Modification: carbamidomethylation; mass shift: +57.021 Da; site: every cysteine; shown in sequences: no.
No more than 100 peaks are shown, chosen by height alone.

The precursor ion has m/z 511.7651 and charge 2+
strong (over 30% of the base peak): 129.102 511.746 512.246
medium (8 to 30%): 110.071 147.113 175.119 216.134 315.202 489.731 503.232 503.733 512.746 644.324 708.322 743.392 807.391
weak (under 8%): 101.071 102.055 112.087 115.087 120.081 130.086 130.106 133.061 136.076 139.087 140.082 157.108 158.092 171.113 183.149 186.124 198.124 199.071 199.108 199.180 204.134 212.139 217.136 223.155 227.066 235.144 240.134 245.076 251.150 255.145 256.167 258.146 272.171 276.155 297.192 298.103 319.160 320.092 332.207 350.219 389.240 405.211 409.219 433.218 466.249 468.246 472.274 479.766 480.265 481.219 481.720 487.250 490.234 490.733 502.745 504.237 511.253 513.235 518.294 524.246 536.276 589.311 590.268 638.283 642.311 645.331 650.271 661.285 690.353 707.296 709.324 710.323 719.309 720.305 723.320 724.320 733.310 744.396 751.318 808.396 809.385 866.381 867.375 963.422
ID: SKVGDM(ox)LEK
Chance of being right: 99%
Other candidates: none close
Calculated mass: 1021.5114 Da
Error: +4.2 ppm
Backbone bonds with an ion: 7 of 8
Residues the ladder does not order: G4-D5
Interpreted peaks: y1-H2O+ 129.102; b2+ 216.134; y7+ 807.391; y7-CH4SO+ 743.392; y6+ 708.322; y6-CH4SO+ 644.324; y1+ 147.113; b3+ 315.202; y7+ 13C 808.396; y6+ 13C 709.324; y7-CH4SO+ 13C 744.396; y1-NH3+ 130.086; Imm-E 102.055; b2-H2O+ 198.124; b3-H2O+ 297.192; y1-H2O+ 13C 130.106; precursor-CH4SO++ 479.766; y4+ 536.276; y8++ 468.246; y6-CH4SO+ 13C 645.331; b2+ 13C 217.136; y4-CH4SO+ 472.274; y2+ 276.155; y2-H2O+ 258.146; int(GDM(ox)) 320.092; y3+ 389.240; y6+ 13C2 710.323; b2-NH3+ 199.108; b5+ 487.250; precursor-CH4SO++ 13C 480.265

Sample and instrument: This sample is of Homo sapiens origin. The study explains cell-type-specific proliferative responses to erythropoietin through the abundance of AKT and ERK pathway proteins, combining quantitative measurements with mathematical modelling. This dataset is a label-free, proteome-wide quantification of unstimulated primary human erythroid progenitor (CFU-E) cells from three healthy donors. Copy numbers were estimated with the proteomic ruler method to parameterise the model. Sample details: strain: primary erythroid progenitor (CFU-E) cells; material: whole cell lysate; clinical group: healthy donor; treatment: unstimulated, growth factor deprived; method: label-free LC-MS/MS, Q Exactive. Proteolytic enzyme: trypsin. Tandem mass spectra were obtained by HCD.